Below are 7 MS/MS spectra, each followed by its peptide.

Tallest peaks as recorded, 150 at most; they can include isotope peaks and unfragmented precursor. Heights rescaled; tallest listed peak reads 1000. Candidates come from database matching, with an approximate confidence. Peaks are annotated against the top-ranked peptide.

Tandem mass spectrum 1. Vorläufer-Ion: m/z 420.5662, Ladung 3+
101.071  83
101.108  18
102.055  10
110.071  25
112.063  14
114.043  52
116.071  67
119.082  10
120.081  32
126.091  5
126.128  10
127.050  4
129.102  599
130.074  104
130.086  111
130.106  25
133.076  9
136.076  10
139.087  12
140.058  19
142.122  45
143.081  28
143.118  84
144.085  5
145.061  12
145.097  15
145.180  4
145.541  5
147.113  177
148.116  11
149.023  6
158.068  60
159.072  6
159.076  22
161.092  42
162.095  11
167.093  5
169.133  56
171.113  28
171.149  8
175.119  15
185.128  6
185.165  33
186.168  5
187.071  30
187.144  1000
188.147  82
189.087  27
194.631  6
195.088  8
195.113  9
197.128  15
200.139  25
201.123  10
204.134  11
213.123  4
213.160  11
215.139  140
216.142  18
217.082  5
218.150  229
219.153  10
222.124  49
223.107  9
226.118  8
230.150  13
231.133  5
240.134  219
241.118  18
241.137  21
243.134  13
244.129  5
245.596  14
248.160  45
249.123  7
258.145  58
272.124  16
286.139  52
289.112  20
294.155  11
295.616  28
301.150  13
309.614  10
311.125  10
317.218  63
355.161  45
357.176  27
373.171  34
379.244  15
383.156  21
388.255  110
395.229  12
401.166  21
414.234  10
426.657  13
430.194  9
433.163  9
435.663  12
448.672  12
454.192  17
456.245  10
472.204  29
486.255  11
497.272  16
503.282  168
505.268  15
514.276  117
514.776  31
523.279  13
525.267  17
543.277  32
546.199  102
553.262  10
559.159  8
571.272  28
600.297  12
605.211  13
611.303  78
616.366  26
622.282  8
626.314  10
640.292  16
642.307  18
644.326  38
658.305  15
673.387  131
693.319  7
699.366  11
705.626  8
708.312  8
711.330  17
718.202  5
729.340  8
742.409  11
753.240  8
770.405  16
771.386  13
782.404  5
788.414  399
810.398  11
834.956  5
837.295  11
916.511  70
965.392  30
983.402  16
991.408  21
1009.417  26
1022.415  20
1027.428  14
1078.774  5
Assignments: y_1 = 147.11, y_2 = 218.15, y_3^2 = 145.10, y_4 = 388.26, y_4^2 = 194.63, y_10 = 916.51, y_11^2 = 523.28, b_2 = 215.14, y_1-H2O = 129.10, y_1-NH3 = 130.09, y_2-H2O = 200.14, y_2-NH3 = 201.12, y_8-H2O = 742.41, y_11-H2O^2 = 514.28, b_2-H2O = 197.13, b_6-H2O = 611.30, a_2 = 187.14, int SVG-H2O = 226.12, int SVG = 244.13, int EGV = 286.14, int GVES = 373.17, imm(K) = 101.11, imm(E) = 102.06, y_1-H2O iso1 = 130.11, y_1 iso1 = 148.12, a_2 iso1 = 188.15, b_2 iso1 = 216.14, y_2 iso1 = 219.15, y_11-H2O^2 iso1 = 514.78
Match: TIEGVESVGVAAK
Confidence: 99%
Bond coverage: 6 of 12

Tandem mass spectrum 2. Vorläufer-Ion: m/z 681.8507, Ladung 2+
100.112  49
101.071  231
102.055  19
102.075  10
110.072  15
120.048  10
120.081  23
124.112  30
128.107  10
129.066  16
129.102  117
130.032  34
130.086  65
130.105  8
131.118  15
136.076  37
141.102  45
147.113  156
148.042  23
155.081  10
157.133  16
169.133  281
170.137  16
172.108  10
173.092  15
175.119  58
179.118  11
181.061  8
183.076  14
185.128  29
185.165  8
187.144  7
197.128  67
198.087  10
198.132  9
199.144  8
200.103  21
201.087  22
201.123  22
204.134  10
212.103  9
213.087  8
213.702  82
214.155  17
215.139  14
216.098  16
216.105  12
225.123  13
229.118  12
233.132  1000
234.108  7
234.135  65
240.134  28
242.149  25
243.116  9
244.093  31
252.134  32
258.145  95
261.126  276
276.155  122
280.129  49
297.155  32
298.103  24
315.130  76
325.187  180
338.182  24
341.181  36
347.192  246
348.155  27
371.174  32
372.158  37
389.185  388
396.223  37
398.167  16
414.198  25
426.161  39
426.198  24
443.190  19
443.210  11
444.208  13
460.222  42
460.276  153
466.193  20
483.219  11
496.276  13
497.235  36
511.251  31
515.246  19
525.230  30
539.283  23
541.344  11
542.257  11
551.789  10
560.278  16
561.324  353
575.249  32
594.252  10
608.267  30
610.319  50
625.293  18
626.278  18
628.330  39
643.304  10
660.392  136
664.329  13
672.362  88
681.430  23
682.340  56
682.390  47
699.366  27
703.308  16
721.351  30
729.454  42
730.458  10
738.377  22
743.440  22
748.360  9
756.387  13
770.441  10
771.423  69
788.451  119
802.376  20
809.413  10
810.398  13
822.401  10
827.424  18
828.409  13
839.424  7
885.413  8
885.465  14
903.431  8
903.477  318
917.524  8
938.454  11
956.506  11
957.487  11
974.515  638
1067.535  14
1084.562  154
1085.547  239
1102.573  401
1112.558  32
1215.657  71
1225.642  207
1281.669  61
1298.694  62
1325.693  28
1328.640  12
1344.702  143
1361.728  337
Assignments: y_1 = 147.11, y_2 = 276.16, y_3 = 347.19, y_4 = 460.28, y_5 = 561.32, y_6 = 660.39, y_7 = 788.45, y_8 = 903.48, y_9 = 974.52, y_10 = 1102.57, y_10^2 = 551.79, y_11 = 1215.66, b_2 = 261.13, b_3 = 389.19, b_4 = 460.22, b_5 = 575.25, b_6 = 703.31, b_7 = 802.38, b_8 = 903.43, y_1-H2O = 129.10, y_1-NH3 = 130.09, y_2-H2O = 258.15, y_7-H2O = 770.44, y_7-NH3 = 771.42, y_8-H2O = 885.47, y_9-H2O = 956.51, y_9-NH3 = 957.49, y_10-H2O = 1084.56, y_10-NH3 = 1085.55, b_2-CH4SO = 197.13, b_2-H2O = 243.12, b_3-CH4SO = 325.19, b_3-H2O = 371.17, b_3-NH3 = 372.16, b_4-CH4SO = 396.22, b_5-CH4SO = 511.25, b_7-CH4SO = 738.38, b_8-CH4SO = 839.42, b_8-H2O = 885.41, a_1 = 120.05, a_2 = 233.13, int LA-CO = 157.13, int QA-CO = 172.11, int AE-CO = 173.09, int AE-H2O = 183.08, int LA = 185.13, int TL-CO = 187.14, int QA = 200.10, int AE = 201.09, int VT = 201.12, int LQ-CO = 214.16, int TL = 215.14, int DQ-CO = 216.10, int LQ = 242.15, int DQ = 244.09, int QAD = 315.13, int ADQV = 414.20, int QADQ = 443.19, int DQVT = 444.21, imm(Q) = 101.07, imm(E) = 102.06, imm(Q) iso1 = 102.08, y_1-H2O iso1 = 130.11, b_2-CH4SO iso1 = 198.13, a_2 iso1 = 234.14
Match: M[Oxidation]LQADQVTLAEK
Confidence: 99%
Bond coverage: 11 of 11

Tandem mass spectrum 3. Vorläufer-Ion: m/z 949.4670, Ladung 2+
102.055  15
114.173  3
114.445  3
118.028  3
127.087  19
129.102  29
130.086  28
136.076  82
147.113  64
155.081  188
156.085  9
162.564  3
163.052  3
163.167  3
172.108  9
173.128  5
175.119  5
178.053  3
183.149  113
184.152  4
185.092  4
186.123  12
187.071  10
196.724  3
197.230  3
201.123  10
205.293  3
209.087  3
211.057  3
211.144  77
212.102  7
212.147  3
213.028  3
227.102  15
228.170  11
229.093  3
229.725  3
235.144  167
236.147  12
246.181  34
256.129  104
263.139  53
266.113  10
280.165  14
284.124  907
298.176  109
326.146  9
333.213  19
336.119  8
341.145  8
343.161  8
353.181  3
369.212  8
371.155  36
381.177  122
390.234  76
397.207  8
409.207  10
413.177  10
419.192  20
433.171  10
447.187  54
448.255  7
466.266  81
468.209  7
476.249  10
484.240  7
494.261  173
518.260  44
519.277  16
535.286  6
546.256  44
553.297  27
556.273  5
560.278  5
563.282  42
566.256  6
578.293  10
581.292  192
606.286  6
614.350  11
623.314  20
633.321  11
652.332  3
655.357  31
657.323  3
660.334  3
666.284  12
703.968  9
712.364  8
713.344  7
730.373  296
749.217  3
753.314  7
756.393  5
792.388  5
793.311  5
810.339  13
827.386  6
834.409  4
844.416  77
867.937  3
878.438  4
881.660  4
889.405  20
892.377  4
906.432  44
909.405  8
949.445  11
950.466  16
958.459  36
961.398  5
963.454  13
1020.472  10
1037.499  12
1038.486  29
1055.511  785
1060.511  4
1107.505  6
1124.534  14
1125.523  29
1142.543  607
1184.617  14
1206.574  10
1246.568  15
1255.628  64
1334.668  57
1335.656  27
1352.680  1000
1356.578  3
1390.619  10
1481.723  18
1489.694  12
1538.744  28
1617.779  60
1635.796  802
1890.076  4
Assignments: y_1 = 147.11, y_2 = 246.18, y_3 = 333.21, y_4 = 390.23, y_5 = 519.28, y_6 = 633.32, y_7 = 730.37, y_8 = 844.42, y_9 = 958.46, y_10 = 1055.51, y_11 = 1142.54, y_12 = 1255.63, y_13 = 1352.68, y_14 = 1481.72, y_15 = 1538.74, y_16 = 1635.80, y_17^2 = 867.94, b_2 = 263.14, b_5 = 546.26, b_7 = 756.39, y_1-H2O = 129.10, y_1-NH3 = 130.09, y_2-H2O = 228.17, y_7-H2O = 712.36, y_7-NH3 = 713.34, y_8-NH3 = 827.39, y_10-NH3 = 1038.49, y_11-H2O = 1124.53, y_11-NH3 = 1125.52, y_13-H2O = 1334.67, y_16-H2O = 1617.78, b_10-NH3 = 1037.50, a_2 = 235.14, a_5 = 518.26, int PG-CO = 127.09, int PG = 155.08, int IS-CO = 173.13, int PI-CO = 183.15, int SP = 185.09, int GE = 187.07, int IS = 201.12, int PI = 211.14, int PN = 212.10, int EP = 227.10, int NN = 229.09, int PGE-H2O = 266.11, int PIS-H2O = 280.17, int PGE = 284.12, int PIS = 298.18, int PNN = 326.15, int PNE = 341.15, int PGEP = 381.18, int GEPI = 397.21, int SPNN = 413.18, int PGEPI = 494.26, int PGEPIS = 581.29, int PISPNN = 623.31, int PNNPNE = 666.28, imm(E) = 102.06, imm(Y) = 136.08, int PG iso1 = 156.09, int PI-CO iso1 = 184.15, int PI iso1 = 212.15, a_2 iso1 = 236.15
Match: YVPGEPISPNNPNEGSVK
Confidence: 99%
Bond coverage: 17 of 17

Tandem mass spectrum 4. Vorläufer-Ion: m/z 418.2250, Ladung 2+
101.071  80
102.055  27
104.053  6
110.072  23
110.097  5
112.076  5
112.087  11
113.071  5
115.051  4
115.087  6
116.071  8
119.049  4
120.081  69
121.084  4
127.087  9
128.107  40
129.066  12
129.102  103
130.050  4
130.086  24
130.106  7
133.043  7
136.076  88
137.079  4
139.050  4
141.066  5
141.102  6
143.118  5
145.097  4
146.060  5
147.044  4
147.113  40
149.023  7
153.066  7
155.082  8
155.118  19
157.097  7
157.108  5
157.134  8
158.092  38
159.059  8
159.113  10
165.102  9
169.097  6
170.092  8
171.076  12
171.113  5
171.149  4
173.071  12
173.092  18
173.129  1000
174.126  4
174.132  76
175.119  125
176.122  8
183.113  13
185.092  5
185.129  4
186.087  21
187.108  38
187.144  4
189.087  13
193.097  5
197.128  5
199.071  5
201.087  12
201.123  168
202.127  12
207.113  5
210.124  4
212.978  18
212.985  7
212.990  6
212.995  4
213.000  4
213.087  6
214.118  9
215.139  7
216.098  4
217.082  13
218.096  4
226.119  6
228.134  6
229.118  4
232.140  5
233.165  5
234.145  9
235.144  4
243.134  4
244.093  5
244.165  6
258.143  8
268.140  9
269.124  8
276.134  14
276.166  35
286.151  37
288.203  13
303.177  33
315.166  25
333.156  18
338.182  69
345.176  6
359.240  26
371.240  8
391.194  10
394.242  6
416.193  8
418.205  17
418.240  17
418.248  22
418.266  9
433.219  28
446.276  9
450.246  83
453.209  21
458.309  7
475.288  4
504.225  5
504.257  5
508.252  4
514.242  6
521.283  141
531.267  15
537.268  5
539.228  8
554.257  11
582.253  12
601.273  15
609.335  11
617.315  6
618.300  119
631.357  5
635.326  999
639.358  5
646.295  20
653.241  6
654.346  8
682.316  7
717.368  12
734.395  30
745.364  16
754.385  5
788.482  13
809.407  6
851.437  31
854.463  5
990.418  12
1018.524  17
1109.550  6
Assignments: y_1 = 175.12, y_2 = 303.18, y_3 = 450.25, y_4 = 521.28, y_5 = 635.33, y_6 = 734.40, b_2 = 201.12, b_3 = 315.17, y_1-H2O = 157.11, y_1-NH3 = 158.09, y_2-NH3 = 286.15, y_3-NH3 = 433.22, y_4-NH3 = 504.26, y_5-NH3 = 618.30, y_6-NH3 = 717.37, b_2-H2O = 183.11, a_2 = 173.13, int NA = 186.09, int VN = 214.12, int FQ = 276.13, int NAF = 333.16, imm(Q) = 101.07, imm(R-NH3) = 112.09, imm(F) = 120.08, imm(F) iso1 = 121.08, a_2 iso1 = 174.13, y_1 iso1 = 176.12, b_2 iso1 = 202.13
Match: TVNAFQR
Confidence: 99%
Bond coverage: 6 of 6

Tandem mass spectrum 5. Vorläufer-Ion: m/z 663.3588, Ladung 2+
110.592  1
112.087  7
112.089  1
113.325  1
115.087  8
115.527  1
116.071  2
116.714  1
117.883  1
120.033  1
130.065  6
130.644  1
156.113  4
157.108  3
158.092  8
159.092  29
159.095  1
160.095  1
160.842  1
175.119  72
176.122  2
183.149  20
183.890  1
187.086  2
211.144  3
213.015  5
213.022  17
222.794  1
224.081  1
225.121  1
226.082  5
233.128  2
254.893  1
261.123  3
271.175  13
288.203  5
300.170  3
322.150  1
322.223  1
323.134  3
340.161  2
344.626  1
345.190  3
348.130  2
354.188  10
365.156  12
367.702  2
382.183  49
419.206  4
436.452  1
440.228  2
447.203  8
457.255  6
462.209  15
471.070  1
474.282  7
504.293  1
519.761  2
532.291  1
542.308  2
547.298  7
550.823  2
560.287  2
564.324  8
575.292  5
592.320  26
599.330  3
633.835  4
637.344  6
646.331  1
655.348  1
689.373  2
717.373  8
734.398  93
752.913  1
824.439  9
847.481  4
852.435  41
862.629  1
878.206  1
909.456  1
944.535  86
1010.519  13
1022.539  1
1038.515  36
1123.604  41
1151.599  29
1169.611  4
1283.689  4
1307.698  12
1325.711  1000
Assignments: y_1 = 175.12, y_2 = 288.20, y_3 = 474.28, y_4 = 637.34, y_5 = 734.40, y_5^2 = 367.70, y_6 = 847.48, y_7 = 944.54, y_8^2 = 550.82, b_2 = 226.08, b_3 = 382.18, b_5 = 592.32, b_6 = 689.37, b_6^2 = 345.19, b_7 = 852.44, b_8 = 1038.52, b_8^2 = 519.76, b_9 = 1151.60, y_1-H2O = 157.11, y_1-NH3 = 158.09, y_2-NH3 = 271.18, y_3-NH3 = 457.26, y_5-NH3 = 717.37, y_8-NH3^2 = 542.31, y_9-NH3^2 = 599.33, b_3-NH3 = 365.16, b_4-NH3 = 462.21, b_5-NH3 = 575.29, a_3 = 354.19, a_5 = 564.32, a_7 = 824.44, a_8 = 1010.52, a_9 = 1123.60, p = 1325.71, int PYW = 447.20, int IPYW = 560.29, imm(R-NH3) = 112.09, imm(W) = 159.09, y_1-NH3 iso1 = 159.10, imm(W) iso1 = 160.10, y_1 iso1 = 176.12
Match: [Gln->pyro-Glu]-QNRPIPYWIR
Confidence: 99%
Bond coverage: 8 of 9

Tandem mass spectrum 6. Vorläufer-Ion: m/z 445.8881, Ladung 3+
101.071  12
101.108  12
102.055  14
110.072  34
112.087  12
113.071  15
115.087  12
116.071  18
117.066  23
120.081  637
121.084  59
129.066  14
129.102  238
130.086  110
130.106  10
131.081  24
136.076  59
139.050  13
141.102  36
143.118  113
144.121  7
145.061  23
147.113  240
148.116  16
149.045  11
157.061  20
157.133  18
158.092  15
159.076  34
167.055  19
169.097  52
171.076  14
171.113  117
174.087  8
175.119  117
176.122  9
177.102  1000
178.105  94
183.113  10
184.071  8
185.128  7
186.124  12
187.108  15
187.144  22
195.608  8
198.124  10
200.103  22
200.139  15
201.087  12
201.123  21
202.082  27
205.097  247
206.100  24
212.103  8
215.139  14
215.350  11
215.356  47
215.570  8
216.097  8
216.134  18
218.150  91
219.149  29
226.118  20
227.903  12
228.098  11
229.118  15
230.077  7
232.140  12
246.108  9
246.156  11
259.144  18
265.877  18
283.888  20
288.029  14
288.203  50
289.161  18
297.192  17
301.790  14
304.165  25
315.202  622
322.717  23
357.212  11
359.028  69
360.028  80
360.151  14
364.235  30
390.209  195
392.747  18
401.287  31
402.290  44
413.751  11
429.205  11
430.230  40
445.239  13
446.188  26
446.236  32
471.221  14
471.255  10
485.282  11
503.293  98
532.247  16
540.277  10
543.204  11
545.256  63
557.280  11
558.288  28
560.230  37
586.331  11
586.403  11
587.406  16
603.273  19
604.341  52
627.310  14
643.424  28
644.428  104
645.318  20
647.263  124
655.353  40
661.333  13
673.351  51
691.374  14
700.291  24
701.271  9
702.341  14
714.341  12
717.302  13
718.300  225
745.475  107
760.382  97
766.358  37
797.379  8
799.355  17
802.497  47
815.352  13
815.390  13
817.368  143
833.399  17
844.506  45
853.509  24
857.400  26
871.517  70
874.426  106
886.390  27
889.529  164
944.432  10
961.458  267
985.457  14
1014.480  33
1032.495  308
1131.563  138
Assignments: y_1 = 147.11, y_2 = 218.15, y_3 = 315.20, y_4 = 430.23, y_5 = 545.26, y_6 = 673.35, y_7 = 760.38, y_8 = 874.43, y_9 = 961.46, y_10 = 1032.50, y_11 = 1131.56, b_2 = 205.10, b_3 = 304.17, y_1-H2O = 129.10, y_1-NH3 = 130.09, y_2-H2O = 200.14, y_2-NH3 = 201.12, y_3-H2O = 297.19, y_8-NH3 = 857.40, y_8-NH3^2 = 429.21, y_9-NH3 = 944.43, y_10-H2O = 1014.48, y_11-H2O^2 = 557.28, a_2 = 177.10, int AS-CO = 131.08, int PA-CO = 141.10, int VA-CO = 143.12, int AS = 159.08, int PA = 169.10, int VA = 171.11, int SN-CO = 174.09, int SN-H2O = 184.07, int SK-H2O = 198.12, int SN = 202.08, int SK = 216.13, int ASNS = 360.15, int SKDD = 446.19, imm(K) = 101.11, imm(F) = 120.08, imm(F) iso1 = 121.08, y_1-H2O iso1 = 130.11, int VA-CO iso1 = 144.12, y_1 iso1 = 148.12, a_2 iso1 = 178.11, b_2 iso1 = 206.10
Match: GFVASNSKDDPAK
Confidence: 99%
Bond coverage: 11 of 12

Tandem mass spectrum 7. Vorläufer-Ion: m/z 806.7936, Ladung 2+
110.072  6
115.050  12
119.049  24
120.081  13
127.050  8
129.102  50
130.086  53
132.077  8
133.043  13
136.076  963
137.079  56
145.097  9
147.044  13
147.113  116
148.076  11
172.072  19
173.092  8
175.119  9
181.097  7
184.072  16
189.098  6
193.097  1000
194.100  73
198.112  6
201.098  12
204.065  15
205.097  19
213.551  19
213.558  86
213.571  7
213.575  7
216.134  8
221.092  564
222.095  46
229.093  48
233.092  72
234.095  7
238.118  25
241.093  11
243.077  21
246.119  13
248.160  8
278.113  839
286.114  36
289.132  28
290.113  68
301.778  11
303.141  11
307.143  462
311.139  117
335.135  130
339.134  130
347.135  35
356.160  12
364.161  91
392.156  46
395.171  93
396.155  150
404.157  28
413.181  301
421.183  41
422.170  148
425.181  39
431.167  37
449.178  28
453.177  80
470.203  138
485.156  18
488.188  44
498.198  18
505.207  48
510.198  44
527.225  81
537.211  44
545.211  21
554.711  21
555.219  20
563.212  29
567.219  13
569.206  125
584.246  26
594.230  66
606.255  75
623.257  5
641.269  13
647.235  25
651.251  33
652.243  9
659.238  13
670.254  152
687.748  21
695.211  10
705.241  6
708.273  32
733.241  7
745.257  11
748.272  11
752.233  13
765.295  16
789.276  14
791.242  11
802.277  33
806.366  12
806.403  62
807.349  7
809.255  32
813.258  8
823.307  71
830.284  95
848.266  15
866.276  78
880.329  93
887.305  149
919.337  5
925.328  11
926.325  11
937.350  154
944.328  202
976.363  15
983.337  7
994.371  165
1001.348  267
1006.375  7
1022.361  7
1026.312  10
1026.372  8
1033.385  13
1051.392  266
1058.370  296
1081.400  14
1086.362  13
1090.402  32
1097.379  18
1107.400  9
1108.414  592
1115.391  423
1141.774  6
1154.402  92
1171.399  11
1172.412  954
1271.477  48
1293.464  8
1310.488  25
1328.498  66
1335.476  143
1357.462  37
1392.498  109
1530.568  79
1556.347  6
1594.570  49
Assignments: y_1 = 147.11, y_2 = 307.14, y_3 = 422.17, y_4 = 569.21, y_5 = 670.25, y_6 = 830.28, y_7 = 887.31, y_8 = 944.33, y_9 = 1001.35, y_10 = 1058.37, y_11 = 1115.39, y_12 = 1172.41, y_13 = 1335.48, y_14 = 1392.50, b_2 = 221.09, b_3 = 278.11, b_5 = 498.20, y_1-H2O = 129.10, y_1-NH3 = 130.09, y_2-H2O = 289.13, y_2-NH3 = 290.11, y_3-H2O = 404.16, y_4-CH4SO = 505.21, y_5-CH4SO = 606.26, y_5-H2O = 652.24, y_6-NH3 = 813.26, y_7-CH4SO = 823.31, y_8-CH4SO = 880.33, y_9-CH4SO = 937.35, y_9-H2O = 983.34, y_10-CH4SO = 994.37, y_11-CH4SO = 1051.39, y_11-H2O = 1097.38, y_12-CH4SO = 1108.41, y_12-H2O = 1154.40, y_13-CH4SO = 1271.48, y_13-H2O^2 = 659.24, y_14-CH4SO = 1328.50, y_14-H2O^2 = 687.75, b_6-H2O = 537.21, b_7-H2O = 594.23, b_8-H2O = 651.25, b_9-H2O = 708.27, b_10-H2O = 765.30, b_11-H2O = 925.33, b_12-H2O = 1026.37, a_2 = 193.10, a_5 = 470.20, int GG = 115.05, int GGG = 172.07, int GGGG = 229.09, int GYGG = 335.14, imm(C(cam)) = 133.04, imm(Y) = 136.08, imm(Y) iso1 = 137.08, a_2 iso1 = 194.10, b_2 iso1 = 222.10, b_11-H2O iso1 = 926.33
Match: GYGYGGGGGGC[Carbamidomethyl]TM[Oxidation]DC[Carbamidomethyl]K
Confidence: 99%
Bond coverage: 14 of 15

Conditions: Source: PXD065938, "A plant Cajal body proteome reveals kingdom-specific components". Taxon: Nicotiana benthamiana. The protease here was trypsin. Fragment m/z values are singly charged equivalents where a charge could be assigned, and as recorded otherwise.